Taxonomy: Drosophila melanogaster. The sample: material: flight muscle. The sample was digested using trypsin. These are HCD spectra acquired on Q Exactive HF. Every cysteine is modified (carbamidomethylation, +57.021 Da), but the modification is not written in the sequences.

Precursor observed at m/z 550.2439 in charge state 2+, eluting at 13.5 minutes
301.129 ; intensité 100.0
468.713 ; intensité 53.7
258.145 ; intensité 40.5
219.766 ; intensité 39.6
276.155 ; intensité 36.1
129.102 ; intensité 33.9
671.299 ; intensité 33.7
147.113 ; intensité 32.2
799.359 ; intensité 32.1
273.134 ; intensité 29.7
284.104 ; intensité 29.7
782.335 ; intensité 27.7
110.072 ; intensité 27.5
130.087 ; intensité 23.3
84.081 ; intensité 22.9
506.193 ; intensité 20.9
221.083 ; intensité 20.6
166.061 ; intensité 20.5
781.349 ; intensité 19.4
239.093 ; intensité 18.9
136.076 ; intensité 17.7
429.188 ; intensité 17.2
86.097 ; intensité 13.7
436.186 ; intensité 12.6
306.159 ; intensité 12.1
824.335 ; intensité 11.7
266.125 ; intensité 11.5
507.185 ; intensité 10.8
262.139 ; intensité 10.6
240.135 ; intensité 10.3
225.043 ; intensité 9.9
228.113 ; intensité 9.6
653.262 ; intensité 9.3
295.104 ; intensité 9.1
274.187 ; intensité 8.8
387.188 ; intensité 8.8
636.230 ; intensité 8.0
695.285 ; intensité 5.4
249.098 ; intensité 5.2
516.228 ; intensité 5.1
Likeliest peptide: YHQHEEEK, 99%
Theoretical neutral mass: 1098.4730 Da; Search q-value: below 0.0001; Source protein: BcDNA.GH08312 (Sap-r, Q9Y125); Protein positions: 263-270; Taxon: Drosophila melanogaster; Residues the ladder does not order: H4-E5
Fragment matches:
84.081  imm. K-NH3
110.072  imm. H
129.102  y1-H2O
130.087  y1-NH3
136.076  imm. Y
147.113  y1
258.145  y2-H2O
266.125  int(HQ)
273.134  a2
276.155  y2
301.129  b2
387.188  y3-H2O
429.188  b3
468.713  y7++
516.228  y4-H2O
671.299  y5
695.285  b5
781.349  y6-H2O
782.335  y6-NH3
799.359  y6
824.335  b6